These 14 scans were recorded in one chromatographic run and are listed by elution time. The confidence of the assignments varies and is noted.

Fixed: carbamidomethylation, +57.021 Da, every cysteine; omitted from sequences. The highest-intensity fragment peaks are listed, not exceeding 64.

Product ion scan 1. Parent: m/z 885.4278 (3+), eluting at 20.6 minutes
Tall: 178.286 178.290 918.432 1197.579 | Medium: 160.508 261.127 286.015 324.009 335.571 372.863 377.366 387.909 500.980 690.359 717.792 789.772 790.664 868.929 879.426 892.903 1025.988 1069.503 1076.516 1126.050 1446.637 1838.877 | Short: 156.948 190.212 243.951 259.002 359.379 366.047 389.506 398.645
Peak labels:
- y23 2+, 1197.579
- y10, 918.432
- b19 2+, 1025.988
- b20 2+, 1069.503
- prec-H2O 3+, 879.426
- b15 2+, 868.929
- y22 2+, 1126.050
- b2, 261.127
Sequence: LM[Oxidation]E[Methyl]IAQQQHAQQQTAGADASANNAK
Assignment confidence: 40%

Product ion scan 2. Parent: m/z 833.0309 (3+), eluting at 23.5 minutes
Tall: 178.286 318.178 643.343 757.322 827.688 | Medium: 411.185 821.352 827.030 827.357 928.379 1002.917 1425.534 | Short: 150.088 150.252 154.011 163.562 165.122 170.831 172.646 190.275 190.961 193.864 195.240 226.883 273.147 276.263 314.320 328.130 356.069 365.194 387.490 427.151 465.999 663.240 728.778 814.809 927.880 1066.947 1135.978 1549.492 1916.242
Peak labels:
- prec-NH3 3+ 13C, 827.688
- y5, 643.343
- y2, 318.178
- y19 3+, 757.322
- prec-NH3 3+, 827.357
- y17 2+, 1002.917
- b16 2+ 13C, 928.379
- prec-H2O 3+, 827.030
- b16 2+, 927.880
- y18 2+, 1066.947
- b3, 365.194
Sequence: LNHQAISATHCCECGDPIDE[Methyl]R
Assignment confidence: 35%

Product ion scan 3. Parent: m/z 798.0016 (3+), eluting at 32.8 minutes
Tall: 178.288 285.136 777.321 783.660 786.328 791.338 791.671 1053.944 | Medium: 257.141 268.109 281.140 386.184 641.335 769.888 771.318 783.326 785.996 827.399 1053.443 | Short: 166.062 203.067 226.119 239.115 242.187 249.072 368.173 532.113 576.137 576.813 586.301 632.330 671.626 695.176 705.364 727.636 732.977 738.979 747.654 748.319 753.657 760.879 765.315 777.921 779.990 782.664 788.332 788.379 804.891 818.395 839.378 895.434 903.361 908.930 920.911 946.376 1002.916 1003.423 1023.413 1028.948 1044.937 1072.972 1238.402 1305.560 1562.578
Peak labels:
- b2, 285.136
- b3, 386.184
- b15 2+, 769.888
- b12 2+, 641.335
- b16 2+, 827.399
- a2, 257.141
- b16-H2O 2+, 818.395
- b17 2+, 908.930
- b11 2+, 576.813
- y2, 249.072
- b5, 586.301
- b19 2+, 1028.948
- b15-H2O 2+, 760.879
- b3-H2O, 368.173
- b12-H2O 2+, 632.330
- y5, 576.137
- b14 2+, 705.364
Sequence: FHTLSGGKPQVEGAEDYTDSDD plus an aluminium ion in place of three protons (+23.958 Da), site not determined
Assignment confidence: 90%

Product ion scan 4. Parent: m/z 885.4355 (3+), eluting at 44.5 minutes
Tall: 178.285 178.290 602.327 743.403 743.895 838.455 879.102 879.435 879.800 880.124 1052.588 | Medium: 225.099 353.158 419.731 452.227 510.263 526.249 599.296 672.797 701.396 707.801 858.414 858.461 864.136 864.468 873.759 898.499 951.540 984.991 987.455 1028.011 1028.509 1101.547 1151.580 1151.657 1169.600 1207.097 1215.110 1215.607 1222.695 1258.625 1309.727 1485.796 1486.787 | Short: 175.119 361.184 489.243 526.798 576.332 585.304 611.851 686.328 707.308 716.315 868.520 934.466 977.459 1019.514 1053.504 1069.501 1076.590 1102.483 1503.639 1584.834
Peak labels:
- prec-H2O 3+, 879.435
- y7, 838.455
- y9, 1052.588
- y5, 602.327
- b2, 225.099
- y12, 1309.727
- y19 2+, 1028.509
- y6, 701.396
- y22 2+, 1215.607
- b4, 452.227
- y21 2+, 1151.580
- y7 2+, 419.731
- y10, 1151.657
- y8, 951.540
- y11, 1222.695
- b8, 858.414
- b5, 599.296
- y18 2+, 984.991
- b3, 353.158
- b13-H2O 2+, 707.801
- b9, 987.455
- y22-NH3 2+, 1207.097
- b6, 686.328
- y3, 361.184
- y9 2+, 526.798
- y10 2+, 576.332
- b10, 1102.483
- y4, 489.243
- y1, 175.119
- b18 2+, 977.459
- b14, 1503.639
- y5-NH3, 585.304
- y17 2+, 934.466
- y11 2+, 611.851
Sequence: HSQVFSTAEDN[Deamidated]QSAVTIHVLQGER
Assignment confidence: 70%
Next best: HSQVFSTAEDNQ[Deamidated]SAVTIHVLQGER (confidence 15%); HSQVFSTAEDNQSAVTIHVLQGER via the M+1 peak (confidence 10%)

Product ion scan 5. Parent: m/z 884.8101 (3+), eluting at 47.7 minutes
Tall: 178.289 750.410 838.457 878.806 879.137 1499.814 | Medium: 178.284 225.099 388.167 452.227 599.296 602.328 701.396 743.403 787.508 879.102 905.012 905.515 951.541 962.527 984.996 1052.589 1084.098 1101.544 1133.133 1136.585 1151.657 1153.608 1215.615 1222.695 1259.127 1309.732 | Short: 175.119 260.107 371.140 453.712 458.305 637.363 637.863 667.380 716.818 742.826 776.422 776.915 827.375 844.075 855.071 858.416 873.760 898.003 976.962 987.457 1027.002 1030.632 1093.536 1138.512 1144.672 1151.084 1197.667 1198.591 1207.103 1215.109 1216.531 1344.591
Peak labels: no ion series assigned
Sequence: unidentified

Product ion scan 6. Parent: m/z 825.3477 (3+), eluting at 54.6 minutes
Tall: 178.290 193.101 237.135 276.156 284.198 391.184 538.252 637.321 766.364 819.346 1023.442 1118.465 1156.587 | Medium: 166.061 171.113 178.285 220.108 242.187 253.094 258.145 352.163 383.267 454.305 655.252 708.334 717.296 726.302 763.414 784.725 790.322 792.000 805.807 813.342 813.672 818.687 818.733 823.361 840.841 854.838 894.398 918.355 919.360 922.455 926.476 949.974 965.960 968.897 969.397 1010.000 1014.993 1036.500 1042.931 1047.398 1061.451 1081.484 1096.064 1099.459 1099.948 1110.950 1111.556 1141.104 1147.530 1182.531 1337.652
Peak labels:
- prec-H2O 3+, 819.346
- y4, 538.252
- b2, 237.135
- y6, 766.364
- y2, 276.156
- y5, 637.321
- y3, 391.184
- y2-H2O, 258.145
- b17 2+ 13C, 969.397
- b16 2+, 919.360
- y8, 922.455
- b9, 1047.398
- y9, 1036.500
- b3, 352.163
- b17 2+, 968.897
- b8, 894.398
- y19-NH3 2+, 1110.950
- y10-H2O, 1147.530
- b6, 708.334
- b15 2+, 854.838
- b19 2+, 1099.948
- b7, 823.361
- b11 2+, 655.252
- internal-HD, 253.094
Sequence: VHDLNEDAEFDENGVEVFDEK and an aluminium ion in place of three protons (+23.958 Da), position not fixed by the fragments
Assignment confidence: 90%

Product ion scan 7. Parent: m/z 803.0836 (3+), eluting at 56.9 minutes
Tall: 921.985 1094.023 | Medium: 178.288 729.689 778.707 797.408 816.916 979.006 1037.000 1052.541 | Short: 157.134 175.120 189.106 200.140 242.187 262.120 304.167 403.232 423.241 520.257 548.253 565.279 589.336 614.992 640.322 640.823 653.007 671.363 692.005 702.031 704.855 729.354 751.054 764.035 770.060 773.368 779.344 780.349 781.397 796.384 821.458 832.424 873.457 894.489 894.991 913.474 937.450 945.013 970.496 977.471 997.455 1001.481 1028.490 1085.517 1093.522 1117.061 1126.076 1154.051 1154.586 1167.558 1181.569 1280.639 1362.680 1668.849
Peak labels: no ion series assigned
Sequence: unidentified

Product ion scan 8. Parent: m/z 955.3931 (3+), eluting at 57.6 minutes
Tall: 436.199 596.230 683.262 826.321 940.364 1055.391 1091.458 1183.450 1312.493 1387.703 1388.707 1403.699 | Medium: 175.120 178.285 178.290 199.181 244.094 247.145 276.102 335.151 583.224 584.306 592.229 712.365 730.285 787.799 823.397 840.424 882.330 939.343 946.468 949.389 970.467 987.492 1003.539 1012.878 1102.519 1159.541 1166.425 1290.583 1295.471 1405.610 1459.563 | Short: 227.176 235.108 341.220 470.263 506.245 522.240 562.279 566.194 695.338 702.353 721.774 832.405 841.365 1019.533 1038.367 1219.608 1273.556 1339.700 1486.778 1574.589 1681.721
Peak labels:
- y5, 683.262
- y8, 1055.391
- y9, 1183.450
- y7, 940.364
- y4, 596.230
- y6, 826.321
- y3, 436.199
- y10, 1312.493
- b12, 1405.610
- b6, 712.365
- b7, 840.424
- y2, 335.151
- y9-NH3, 1166.425
- y9 2+, 592.229
- b11, 1290.583
- b8, 987.492
- b9, 1102.519
- b10, 1159.541
- prec-H2O 3+, 949.389
- y16 2+, 1012.878
- y1, 175.120
- b7-NH3, 823.397
- a2, 199.181
- y10-NH3, 1295.471
- y15 2+, 939.343
- b8-NH3, 970.467
- y11 2+, 730.285
- b5, 584.306
- internal-NE, 244.094
- y12 2+, 787.799
- y11, 1459.563
- y9-H2O 2+, 583.224
- b3, 341.220
- b14, 1681.721
- b11-NH3, 1273.556
- b6-NH3, 695.338
- y12, 1574.589
- b2, 227.176
- y8-NH3, 1038.367
- b4, 470.263
- y11-NH3 2+, 721.774
Sequence: IINENQQFDGMDFEQDNE[Methyl]SCTCR
Assignment confidence: 90%

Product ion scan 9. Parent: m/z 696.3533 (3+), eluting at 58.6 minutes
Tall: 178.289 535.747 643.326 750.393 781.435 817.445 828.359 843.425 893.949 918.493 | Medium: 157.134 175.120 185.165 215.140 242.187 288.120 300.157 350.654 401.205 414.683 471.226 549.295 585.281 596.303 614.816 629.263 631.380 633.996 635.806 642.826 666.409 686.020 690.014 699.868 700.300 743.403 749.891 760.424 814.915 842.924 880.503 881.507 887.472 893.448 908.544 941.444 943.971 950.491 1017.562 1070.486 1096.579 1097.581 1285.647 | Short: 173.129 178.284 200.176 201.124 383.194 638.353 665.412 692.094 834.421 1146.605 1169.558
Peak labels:
- y9, 817.445
- y10, 918.493
- b7, 828.359
- y11, 1017.562
- b6, 700.300
- b5, 629.263
- b9, 1070.486
- y8-NH3, 743.403
- y7, 631.380
- internal-TGE, 288.120
- y8, 760.424
- b8, 941.444
- b10, 1169.558
- y12, 1146.605
Sequence: M[Oxidation]QE[Dehydrated]EIAQLEVTGESGAGLVK
Assignment confidence: 20%
Next best: M[Oxidation]QEE[Dehydrated]IAQLEVTGESGAGLVK (confidence 20%)

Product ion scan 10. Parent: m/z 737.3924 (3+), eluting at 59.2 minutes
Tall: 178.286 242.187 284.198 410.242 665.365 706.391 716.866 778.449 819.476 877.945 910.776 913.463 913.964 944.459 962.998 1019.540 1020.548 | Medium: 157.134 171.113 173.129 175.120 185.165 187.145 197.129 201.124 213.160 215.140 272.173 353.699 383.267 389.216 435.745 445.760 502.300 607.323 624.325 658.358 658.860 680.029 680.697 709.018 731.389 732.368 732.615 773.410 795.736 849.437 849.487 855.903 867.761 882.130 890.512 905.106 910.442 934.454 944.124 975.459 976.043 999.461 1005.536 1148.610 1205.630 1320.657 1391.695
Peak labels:
- y9, 1020.548
- b14 2+, 716.866
- y5, 665.365
- b6, 706.391
- y6, 778.449
- internal-VLA, 284.198
- b7, 819.476
- b7 2+, 410.242
- b5, 607.323
- b8, 890.512
- y7, 849.487
- y3, 389.216
- y4, 502.300
- prec-H2O 3+, 731.389
- y12, 1320.657
- b12 2+, 624.325
- y11, 1205.630
- y13, 1391.695
- b8 2+, 445.760
- b15 2+, 773.410
- b9, 1005.536
- y1, 175.120
- y10, 1148.610
- b6 2+, 353.699
Sequence: HVEIQVLADGQGNAIYLAE[Methyl]R
Assignment confidence: 85%

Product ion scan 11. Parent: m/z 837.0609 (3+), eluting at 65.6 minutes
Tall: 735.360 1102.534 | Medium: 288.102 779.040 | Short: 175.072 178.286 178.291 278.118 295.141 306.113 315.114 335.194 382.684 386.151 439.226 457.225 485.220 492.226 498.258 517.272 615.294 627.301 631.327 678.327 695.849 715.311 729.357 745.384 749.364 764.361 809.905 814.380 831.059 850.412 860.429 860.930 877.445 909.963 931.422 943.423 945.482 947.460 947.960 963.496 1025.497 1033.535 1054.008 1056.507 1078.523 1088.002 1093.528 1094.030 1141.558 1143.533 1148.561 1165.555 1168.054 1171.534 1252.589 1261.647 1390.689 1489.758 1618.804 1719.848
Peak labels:
- y20 3+, 735.360
- y20 2+, 1102.534
- y21 3+, 779.040
- b3-H2O, 288.102
- y19 2+, 1054.008
- y10, 1148.561
- y15 2+ 13C, 860.930
- y9, 1033.535
- y17 2+, 945.482
- y15 2+, 860.429
- y6, 764.361
- y12, 1390.689
- y18 2+, 1025.497
- y16 2+, 909.963
- internal-PGCAV, 485.220
- y7, 877.445
- internal-PGCA, 386.151
- y11, 1261.647
- y9 2+, 517.272
- b2, 175.072
- y21 2+, 1168.054
- internal-PGC, 315.114
- y15, 1719.848
- prec-H2O 3+, 831.059
- y13, 1489.758
- y20-NH3 2+, 1094.030
- b3, 306.113
- y5, 627.301
- y4, 498.258
- y3, 335.194
- y13 2+, 745.384
- y14, 1618.804
- y14 2+, 809.905
- a3, 278.118
- b20 2+, 1088.002
- y7 2+, 439.226
- y20-H2O 2+, 1093.528
- y12 2+, 695.849
- y11 2+, 631.327
- y6 2+, 382.684
Sequence: SSMPGCAVTEVEIDGVLHEYSTK
Assignment confidence: 99%

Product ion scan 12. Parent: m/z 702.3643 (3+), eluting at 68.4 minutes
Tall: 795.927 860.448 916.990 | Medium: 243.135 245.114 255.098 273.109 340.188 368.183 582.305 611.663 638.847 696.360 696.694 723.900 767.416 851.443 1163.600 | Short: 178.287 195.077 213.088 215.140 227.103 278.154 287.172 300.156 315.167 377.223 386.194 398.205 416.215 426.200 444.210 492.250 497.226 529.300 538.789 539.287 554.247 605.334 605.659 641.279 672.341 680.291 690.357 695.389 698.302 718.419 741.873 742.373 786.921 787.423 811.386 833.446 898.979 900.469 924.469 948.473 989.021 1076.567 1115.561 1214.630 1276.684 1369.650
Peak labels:
- y16 2+, 860.448
- y15 2+, 795.927
- y17 2+, 916.990
- b2, 273.109
- b3-H2O, 368.183
- a2, 245.114
- y16-H2O 2+, 851.443
- y17 3+, 611.663
- prec-NH3 3+, 696.694
- y13 2+, 723.900
- y11 2+, 638.847
- b2-H2O, 255.098
- y14 2+, 767.416
- internal-IE, 243.135
- y10, 1163.600
- prec-H2O 3+, 696.360
- y10 2+, 582.305
- b4-H2O, 497.226
- y5, 605.334
- y11, 1276.684
- y8, 948.473
- y2, 278.154
- y3, 377.223
- y4, 492.250
- y6, 718.419
- b3, 386.194
- y7, 833.446
- y9, 1076.567
- y15-H2O 2+ 13C, 787.423
- b8-H2O, 811.386
- internal-IE-CO, 215.140
- b5-H2O, 554.247
- y15-H2O 2+, 786.921
- b6-H2O, 641.279
- b13-H2O, 1369.650
- b14-H2O 2+ 13C, 742.373
- internal-IEG, 300.156
- y9 2+ 13C, 539.287
- y12 2+, 695.389
- b7-H2O, 698.302
- y9 2+, 538.789
- internal-GSGI, 315.167
- b14-H2O 2+, 741.873
- b9-H2O, 924.469
Sequence: EE[Methyl]IEGSGILSKDDIIDVMK
Assignment confidence: 45%
Next best: E[Methyl]EIEGSGILSKDDIIDVMK (confidence 45%)

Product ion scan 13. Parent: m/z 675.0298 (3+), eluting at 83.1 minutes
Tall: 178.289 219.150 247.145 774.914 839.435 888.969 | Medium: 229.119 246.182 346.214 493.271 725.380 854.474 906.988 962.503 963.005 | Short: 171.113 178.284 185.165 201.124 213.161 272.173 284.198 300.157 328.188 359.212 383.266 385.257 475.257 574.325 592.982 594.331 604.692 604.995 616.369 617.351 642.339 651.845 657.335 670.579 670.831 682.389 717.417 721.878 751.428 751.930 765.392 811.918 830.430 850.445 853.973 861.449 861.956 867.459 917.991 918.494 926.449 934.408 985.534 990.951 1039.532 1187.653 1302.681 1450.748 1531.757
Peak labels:
- y15 2+, 888.969
- a2, 219.150
- b2, 247.145
- y14 2+, 839.435
- y13 2+, 774.914
- y12 2+, 725.380
- y2, 246.182
- y16 2+ 13C, 963.005
- y16 2+, 962.503
- internal-VE, 229.119
- b3, 346.214
- y15 3+, 592.982
- b4, 475.257
- y14-H2O 2+, 830.430
- internal-VE-CO, 201.124
- y11 2+, 651.845
- y11, 1302.681
- b5, 574.325
- internal-VEV, 328.188
- y10, 1187.653
- y5, 617.351
- y10 2+, 594.331
Sequence: VFVEVFDEEALKLE[Methyl]DVK
Assignment confidence: 55%
Next best: VFVEVFDEEALKLED[Methyl]VK (confidence 25%)

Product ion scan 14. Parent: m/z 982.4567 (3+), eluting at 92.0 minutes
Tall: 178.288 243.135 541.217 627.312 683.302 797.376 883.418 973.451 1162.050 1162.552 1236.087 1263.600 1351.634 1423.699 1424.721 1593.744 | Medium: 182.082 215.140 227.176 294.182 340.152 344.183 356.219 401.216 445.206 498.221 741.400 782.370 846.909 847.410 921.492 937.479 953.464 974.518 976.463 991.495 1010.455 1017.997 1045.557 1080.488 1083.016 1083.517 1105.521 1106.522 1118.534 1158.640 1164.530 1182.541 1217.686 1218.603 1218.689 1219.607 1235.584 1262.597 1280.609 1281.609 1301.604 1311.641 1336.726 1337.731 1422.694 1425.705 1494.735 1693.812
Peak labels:
- y13 2+, 797.376
- y20 2+, 1162.552
- y21 2+, 1236.087
- b2, 243.135
- y13, 1593.744
- y18 2+, 1083.517
- b3, 344.183
- y14 2+ 13C, 847.410
- prec-H2O 3+, 976.463
- a2, 215.140
- y14 2+, 846.909
- y22 2+, 1301.604
- y17 2+, 1017.997
- y2, 294.182
- y16 2+, 953.464
Sequence: IETMFSAMQ[Deamidated]NVVPSHLCDTNLFDFK
Assignment confidence: 35%
Next best: IETMFSAMQNVVPSHLCDTNLFDFK via the M+1 peak (confidence 20%); IETMFSAMQN[Deamidated]VVPSHLCDTNLFDFK (confidence 15%)

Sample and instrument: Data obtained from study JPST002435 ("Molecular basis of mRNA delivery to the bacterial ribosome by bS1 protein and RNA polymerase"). The sample was obtained from Escherichia coli. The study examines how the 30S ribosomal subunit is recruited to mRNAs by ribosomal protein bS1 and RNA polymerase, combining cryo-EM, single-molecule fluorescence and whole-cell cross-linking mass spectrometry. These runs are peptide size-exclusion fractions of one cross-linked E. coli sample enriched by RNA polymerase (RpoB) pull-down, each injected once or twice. Recorded for this sample: fraction: peptide SEC fraction 8. enzyme=trypsin. Acquisition details: instrument Orbitrap Fusion Lumos, fragmentation HCD.